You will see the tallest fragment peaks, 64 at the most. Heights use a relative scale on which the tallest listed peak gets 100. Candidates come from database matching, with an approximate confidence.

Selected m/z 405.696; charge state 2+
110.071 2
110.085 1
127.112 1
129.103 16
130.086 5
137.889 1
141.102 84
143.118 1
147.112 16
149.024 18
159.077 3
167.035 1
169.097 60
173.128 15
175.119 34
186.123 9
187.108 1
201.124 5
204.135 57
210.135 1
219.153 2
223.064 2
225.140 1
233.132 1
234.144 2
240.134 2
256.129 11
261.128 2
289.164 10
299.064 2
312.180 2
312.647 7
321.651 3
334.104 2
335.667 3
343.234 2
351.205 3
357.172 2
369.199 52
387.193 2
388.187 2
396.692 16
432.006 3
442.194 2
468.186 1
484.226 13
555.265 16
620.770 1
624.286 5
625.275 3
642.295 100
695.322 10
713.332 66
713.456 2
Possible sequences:
  PASADGHR (almost certain, 99%)
Modified residues: none; Bonds covered: 7 of 7; Protein's organism: Homo sapiens; Precursor neutral mass: 809.377 Da
Peak annotations:
110.071 H immonium
141.102 a2
159.077 int. AS
169.097 b2
175.119 y1
256.129 b3
312.180 y2
312.647 y6-H2O++
321.651 y6++
357.172 y7++
369.199 y3
396.692 precursor-H2O++
442.194 b5
484.226 y4
555.265 y5
624.286 y6-H2O
625.275 y6-NH3
642.295 y6
695.322 y7-H2O
713.332 y7

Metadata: The material is from Homo sapiens. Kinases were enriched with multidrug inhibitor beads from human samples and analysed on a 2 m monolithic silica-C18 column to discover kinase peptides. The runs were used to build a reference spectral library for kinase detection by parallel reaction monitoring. Sample conditions: extract: multidrug inhibitor bead kinase enrichment; method: 2 m monolithic silica-C18 column, Q Exactive. Cleaved with trypsin. The method of fragmentation was HCD.